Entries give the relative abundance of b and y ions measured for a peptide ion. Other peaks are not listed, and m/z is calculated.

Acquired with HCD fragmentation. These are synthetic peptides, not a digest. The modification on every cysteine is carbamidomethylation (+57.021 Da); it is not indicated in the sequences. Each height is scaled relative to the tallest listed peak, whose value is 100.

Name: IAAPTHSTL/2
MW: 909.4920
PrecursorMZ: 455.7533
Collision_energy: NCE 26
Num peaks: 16
132.102 5 y1
185.128 100 b2
233.150 2 y2
256.166 23 b3
328.174 18 y6++
363.693 27 y7++
390.206 2 b8++
399.211 2 y8++
457.241 11 y4
558.288 6 y5
591.325 1 b6
655.341 72 y6
678.357 1 b7
726.378 87 y7
779.405 5 b8
797.415 50 y8

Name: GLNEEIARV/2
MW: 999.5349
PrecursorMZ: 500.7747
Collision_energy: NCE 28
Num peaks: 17
118.086 4 y1
171.113 35 b2
274.187 19 y2
285.156 19 b3
345.224 54 y3
358.701 1 y6++
414.198 8 b4
415.722 19 y7++
442.235 4 b8++
458.309 75 y4
472.264 2 y8++
543.241 5 b5
587.351 95 y5
656.325 1 b6
716.394 62 y6
830.437 100 y7
883.463 2 b8

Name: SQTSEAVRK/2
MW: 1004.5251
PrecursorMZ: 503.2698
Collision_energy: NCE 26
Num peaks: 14
147.113 5 y1
216.098 58 b2
303.214 6 y2
317.146 13 b3
395.725 15 y7++
402.282 4 y3
430.217 2 b8++
459.754 7 y8++
473.319 12 y4
533.220 2 b5
602.362 12 y5
689.394 37 y6
790.442 100 y7
859.427 5 b8

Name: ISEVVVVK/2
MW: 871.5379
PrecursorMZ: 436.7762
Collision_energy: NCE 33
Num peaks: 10
147.113 27 y1
201.123 24 b2
246.181 32 y2
330.166 3 b3
345.250 33 y3
429.234 2 b4
444.318 24 y4
543.386 19 y5
672.429 30 y6
759.461 100 y7